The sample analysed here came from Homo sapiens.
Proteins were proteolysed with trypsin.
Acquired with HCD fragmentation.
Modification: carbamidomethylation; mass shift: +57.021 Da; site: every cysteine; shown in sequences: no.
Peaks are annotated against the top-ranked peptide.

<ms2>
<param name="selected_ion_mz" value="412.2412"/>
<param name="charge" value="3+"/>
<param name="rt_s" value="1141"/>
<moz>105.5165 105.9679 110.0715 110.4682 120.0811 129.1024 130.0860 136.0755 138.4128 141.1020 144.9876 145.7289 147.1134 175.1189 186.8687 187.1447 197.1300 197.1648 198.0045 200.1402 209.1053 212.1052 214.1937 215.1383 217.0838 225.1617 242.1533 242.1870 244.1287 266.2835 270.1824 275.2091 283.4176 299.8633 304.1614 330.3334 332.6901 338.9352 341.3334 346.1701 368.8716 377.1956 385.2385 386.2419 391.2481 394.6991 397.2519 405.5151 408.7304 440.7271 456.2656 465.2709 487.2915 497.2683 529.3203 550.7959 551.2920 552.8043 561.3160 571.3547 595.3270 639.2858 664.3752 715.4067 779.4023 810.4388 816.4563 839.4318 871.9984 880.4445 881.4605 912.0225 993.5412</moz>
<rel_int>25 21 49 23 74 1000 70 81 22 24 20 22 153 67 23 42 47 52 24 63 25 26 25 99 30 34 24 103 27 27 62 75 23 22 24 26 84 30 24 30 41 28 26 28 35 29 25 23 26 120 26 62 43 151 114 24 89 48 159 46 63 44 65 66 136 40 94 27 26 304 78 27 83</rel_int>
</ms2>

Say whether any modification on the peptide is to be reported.
Yes: oxidation on M7.

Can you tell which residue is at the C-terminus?
K, that is, lysine.

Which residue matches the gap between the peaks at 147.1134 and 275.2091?
The step is 128.0957; lysine (K) has residue mass 128.0950 and matches it.

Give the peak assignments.
y1 +K = 147.1134, y2 +K = 275.2091, y4 +M[+15.9949]E = 551.2920, y5 +L = 664.3752, y5²⁺ = 332.6901, y6 +D = 779.4023, y7 +T = 880.4445, y7²⁺ = 440.7271, y8 +I = 993.5412, y8²⁺ = 497.2683, y9²⁺ +K = 561.3160, b2 +IK = 242.1870, b5 +ITD = 571.3547, y1-H2O = 129.1024, y1-NH3 = 130.0860, y3-H2O = 386.2419, y4-CH4SO = 487.2915, y6-CH4SO = 715.4067, y7-CH4SO²⁺ = 408.7304, y8-CH4SO²⁺ = 465.2709, y9-CH4SO²⁺ = 529.3203, y9-NH3²⁺ = 552.8043, b2-NH3 = 225.1617, a2 = 214.1937

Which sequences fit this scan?
* IKITDLM[+15.9949]EKK	near certain

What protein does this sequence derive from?
Myeloid cell nuclear differentiation antigen (MNDA, P41218), residues 46 to 55.